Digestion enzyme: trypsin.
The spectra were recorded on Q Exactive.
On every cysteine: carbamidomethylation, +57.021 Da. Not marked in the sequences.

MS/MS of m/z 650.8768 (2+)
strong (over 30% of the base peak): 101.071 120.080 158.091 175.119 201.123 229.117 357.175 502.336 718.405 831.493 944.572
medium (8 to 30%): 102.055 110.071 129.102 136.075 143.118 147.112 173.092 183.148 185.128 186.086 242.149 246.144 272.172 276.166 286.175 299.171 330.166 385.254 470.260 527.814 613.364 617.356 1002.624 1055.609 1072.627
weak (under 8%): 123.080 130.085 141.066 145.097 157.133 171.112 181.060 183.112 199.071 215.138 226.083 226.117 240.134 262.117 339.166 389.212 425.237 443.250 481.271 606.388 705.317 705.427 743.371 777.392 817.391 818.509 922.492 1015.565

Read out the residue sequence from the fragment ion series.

The precursor, m/z 650.8768 with charge state 2+, has neutral mass 1299.739 Da.

y ions read from the C-terminal end; the starting point is water plus a proton (19.018):
y1 175.119: +156.101 = R
y2 276.166: +101.047 = T
y4 502.336: +226.170 = perhaps L/I + L/I
y5 617.356: +115.020 = D
y6 718.405: +101.049 = T
y7 831.493: +113.088 = L/I
y8 944.572: +113.079 = L/I
y9 1072.627: +128.055 = Q
From: last y ion; to: whole peptide (MH+); difference: 228.12 = a gap (could be D + L/I, or E + V, in either order)

b series (read from the N-terminus; start 1.007, a proton):
b2 229.117: +228.110 = a gap (could be D + L/I, or E + V, or M + P, in either order)
b3 357.175: +128.058 = Q
b4 470.260: +113.085 = L/I

What the steps support is <228.110>QLLTD<226.170>TR; they leave the rest open. Leu and Ile weigh the same, so both are written L.

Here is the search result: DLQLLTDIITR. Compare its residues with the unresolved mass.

228.110 = DL (calculated 228.111)
226.170 = II (calculated 226.168)
Peptide mass: 1299.740 Da (calculated).

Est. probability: 99%
Peaks accounted for: y6 (718.405); y7 (831.493); a2 (201.123); y8 (944.572); imm Q (101.071); b3 (357.175); y4 (502.336); b2 (229.117); y1 (175.119); y1-NH3 (158.091); y5 (617.356); y9-H2O²⁺ (527.814); y9 (1072.627); y9-NH3 (1055.609); b4 (470.260); LQ internal (242.149); y2 (276.166); LTD internal (330.166); LT internal (215.138); LLTD internal (443.250); b3-H2O (339.166)
Probable co-eluting peptide: NAIALLNALFIK, charge 2, m/z 650.90; its peaks: y1 (147.112); b2 (186.086); b3 (299.171); y6 (705.427); y7 (818.509); y9 (1002.624)